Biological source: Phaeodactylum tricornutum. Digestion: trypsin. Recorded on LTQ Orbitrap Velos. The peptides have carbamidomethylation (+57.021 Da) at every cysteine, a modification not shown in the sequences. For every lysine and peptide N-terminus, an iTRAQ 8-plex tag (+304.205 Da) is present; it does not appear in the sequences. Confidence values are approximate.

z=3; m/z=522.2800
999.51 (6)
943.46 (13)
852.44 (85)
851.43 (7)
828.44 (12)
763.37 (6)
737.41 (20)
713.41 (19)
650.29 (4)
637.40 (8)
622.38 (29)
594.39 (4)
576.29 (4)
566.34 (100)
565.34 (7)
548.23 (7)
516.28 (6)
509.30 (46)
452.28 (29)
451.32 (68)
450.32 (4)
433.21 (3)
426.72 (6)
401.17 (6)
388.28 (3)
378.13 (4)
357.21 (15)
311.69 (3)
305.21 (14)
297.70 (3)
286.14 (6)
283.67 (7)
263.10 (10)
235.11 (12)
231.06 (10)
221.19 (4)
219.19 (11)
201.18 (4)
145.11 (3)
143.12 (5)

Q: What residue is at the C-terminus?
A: Residue: lysine (K).

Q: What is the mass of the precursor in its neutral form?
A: With 1.00728 as the proton mass, (m/z − 1.00728) × 3 = 1563.818 Da.

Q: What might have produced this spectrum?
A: FGIDDFDK
Confidence: 0.90

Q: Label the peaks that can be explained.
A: int(DD) at 231.06 | int(DF-CO) at 235.11 | int(DF) at 263.10 | y2++ at 283.67 | int(GID) at 286.14 | intact tag at 305.21 | y3++ at 357.21 | int(DDF) at 378.13 | int(GIDD) at 401.17 | y1 at 451.32 | b1 at 452.28 | b2 at 509.30 | p-H2O+++ at 516.28 | y2 at 566.34 | a3 at 594.39 | b3 at 622.38 | y3 at 713.41 | b4 at 737.41 | y4 at 828.44 | b5 at 852.44 | y5 at 943.46 | b6 at 999.51

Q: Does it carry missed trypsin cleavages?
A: No missed cleavages.

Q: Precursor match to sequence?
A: Since the calculated m/z is 522.2871, the error works out to -13.6 ppm.

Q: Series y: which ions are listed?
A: y1, y2, y3, y4 and y5.